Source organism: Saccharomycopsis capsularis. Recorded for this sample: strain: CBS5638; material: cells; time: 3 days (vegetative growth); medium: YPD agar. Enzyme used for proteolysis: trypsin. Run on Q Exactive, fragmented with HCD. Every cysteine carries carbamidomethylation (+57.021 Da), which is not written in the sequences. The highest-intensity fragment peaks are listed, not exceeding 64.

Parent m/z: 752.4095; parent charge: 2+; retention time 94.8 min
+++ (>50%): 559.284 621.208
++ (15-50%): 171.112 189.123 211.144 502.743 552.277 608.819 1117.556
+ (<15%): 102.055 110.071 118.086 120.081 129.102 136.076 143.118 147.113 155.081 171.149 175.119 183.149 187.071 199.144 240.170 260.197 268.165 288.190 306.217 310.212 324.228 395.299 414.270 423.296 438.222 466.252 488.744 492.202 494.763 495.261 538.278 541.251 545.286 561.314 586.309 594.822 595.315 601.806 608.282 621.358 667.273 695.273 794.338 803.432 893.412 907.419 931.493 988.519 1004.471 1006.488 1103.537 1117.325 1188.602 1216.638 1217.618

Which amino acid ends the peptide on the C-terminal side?
Valine (V).

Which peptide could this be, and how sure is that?
LPLVGGHEGAGEVVAV - very strong

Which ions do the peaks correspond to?
imm E (102.055) | imm H (110.071) | y1 (118.086) | y2-18 (171.112) | a2 (183.149) | y2 (189.123) | b2 (211.144) | y3 (288.190) | b3-18 (306.217) | int. PLV (310.212) | b3 (324.228) | a4 (395.299) | b4 (423.296) | b10^2 (466.252) | b11^2 (494.763) | b12^2 (559.284) | int. PLVGGH (561.314) | b13^2 (608.819) | b8 (803.432) | b10 (931.493) | b11 (988.519) | y11-18 (1006.488) | b12 (1117.556) | b13 (1216.638)

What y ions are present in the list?
y1, y2 and y3.

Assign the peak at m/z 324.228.
At m/z 324.228 the ion is b3, which denotes the first 3 residues (LPL), charge 1+.

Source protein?
alcohol dehydrogenase (DASC09_031580, A0AAV5QNU6, Saccharomycopsis crataegensis), residues 86 to 101.